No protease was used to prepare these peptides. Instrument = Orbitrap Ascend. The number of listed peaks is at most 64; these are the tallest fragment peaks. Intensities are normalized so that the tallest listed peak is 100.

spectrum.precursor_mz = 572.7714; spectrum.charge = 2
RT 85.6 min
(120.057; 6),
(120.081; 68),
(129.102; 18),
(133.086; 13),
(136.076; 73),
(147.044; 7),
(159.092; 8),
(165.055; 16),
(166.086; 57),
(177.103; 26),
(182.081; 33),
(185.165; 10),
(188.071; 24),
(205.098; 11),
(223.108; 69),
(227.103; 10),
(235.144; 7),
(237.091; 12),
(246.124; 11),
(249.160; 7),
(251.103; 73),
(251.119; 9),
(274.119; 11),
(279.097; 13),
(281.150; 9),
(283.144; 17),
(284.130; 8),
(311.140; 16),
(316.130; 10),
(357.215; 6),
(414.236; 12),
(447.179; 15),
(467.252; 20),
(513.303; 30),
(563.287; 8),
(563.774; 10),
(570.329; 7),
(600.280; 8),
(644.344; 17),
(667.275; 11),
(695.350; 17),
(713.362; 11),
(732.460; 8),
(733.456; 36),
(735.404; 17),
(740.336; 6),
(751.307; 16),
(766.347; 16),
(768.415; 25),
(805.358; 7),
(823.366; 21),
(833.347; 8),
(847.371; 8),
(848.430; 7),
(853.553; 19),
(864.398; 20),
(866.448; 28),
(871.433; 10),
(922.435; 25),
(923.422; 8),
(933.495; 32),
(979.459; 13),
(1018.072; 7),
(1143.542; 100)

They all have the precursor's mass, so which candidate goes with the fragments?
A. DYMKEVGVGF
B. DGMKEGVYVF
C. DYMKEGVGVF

Candidate A.

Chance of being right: 99%
Fragment ions: 251.10 -> a2, 136.08 -> Y immonium, 223.11 -> y2, 120.08 -> F immonium, 166.09 -> y1, 866.45 -> y8, 922.44 -> b8, 823.37 -> b7, 735.40 -> y7, 766.35 -> b6, 979.46 -> b9, 279.10 -> b2, 414.24 -> int. KEVG, 205.10 -> y2-18, 667.28 -> b5, 805.36 -> b7-18, 848.43 -> y8-18, 357.22 -> int. KEV